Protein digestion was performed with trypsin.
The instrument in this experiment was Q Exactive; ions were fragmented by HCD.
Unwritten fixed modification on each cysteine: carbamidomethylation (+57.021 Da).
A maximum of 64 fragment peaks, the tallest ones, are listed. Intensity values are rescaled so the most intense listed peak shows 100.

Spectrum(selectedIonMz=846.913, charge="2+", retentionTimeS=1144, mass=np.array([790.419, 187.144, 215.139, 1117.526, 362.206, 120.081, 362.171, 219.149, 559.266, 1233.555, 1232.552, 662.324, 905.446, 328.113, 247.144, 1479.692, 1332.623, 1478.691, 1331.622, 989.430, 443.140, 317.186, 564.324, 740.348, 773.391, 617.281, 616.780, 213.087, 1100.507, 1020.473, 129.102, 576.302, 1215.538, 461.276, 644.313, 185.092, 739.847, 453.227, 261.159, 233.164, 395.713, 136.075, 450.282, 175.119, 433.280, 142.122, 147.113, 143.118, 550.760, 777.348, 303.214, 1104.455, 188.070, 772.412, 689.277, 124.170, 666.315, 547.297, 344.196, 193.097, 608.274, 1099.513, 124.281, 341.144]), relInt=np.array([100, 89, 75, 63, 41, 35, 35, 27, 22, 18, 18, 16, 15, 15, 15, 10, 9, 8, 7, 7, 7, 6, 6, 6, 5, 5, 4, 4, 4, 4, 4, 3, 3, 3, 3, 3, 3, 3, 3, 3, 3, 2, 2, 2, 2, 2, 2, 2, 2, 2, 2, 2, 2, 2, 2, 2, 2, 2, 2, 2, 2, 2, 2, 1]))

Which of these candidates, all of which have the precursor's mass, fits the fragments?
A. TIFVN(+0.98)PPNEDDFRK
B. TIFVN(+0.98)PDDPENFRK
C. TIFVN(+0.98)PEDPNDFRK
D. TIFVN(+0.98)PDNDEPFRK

B, that is, TIFVN(+0.98)PDDPENFRK. Ion types: b and y; matched: 16 for A, 20 for B, 16 for C and 18 for D.

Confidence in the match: firm, 99%
Assigned peaks: 790.419 y6 | 187.144 a2 | 215.139 b2 | 1117.526 y9 | 362.206 b3 | 120.081 F immonium | 362.171 internal FVN(+0.98) | 219.149 internal FV-CO | 559.266 y9(2+) | 1233.555 y10 M+1 | 1232.552 y10 | 905.446 y7 | 328.113 internal N(+0.98)PD | 247.144 internal FV | 1479.692 y12 M+1 | 1332.623 y11 M+1 | 1478.691 y12 | 1331.622 y11 | 443.140 internal N(+0.98)PDD | 564.324 y4 | 773.391 y6-NH3 | 617.281 y10(2+) M+1 | 616.780 y10(2+) | 213.087 internal N(+0.98)P | 1100.507 y9-NH3 | 1020.473 y8 | 129.102 y1-H2O | 576.302 b5 | 461.276 b4 | 644.313 internal PENFR | 185.092 internal N(+0.98)P-CO | 739.847 y12(2+) | 453.227 y7(2+) | 261.159 internal IF | 233.164 internal IF-CO | 450.282 y3 | 433.280 a4 | 147.113 y1 | 303.214 y2 | 772.412 y6-H2O | 666.315 y11(2+) | 547.297 y4-NH3 | 344.196 b3-H2O | 1099.513 y9-H2O | 341.144 internal PEN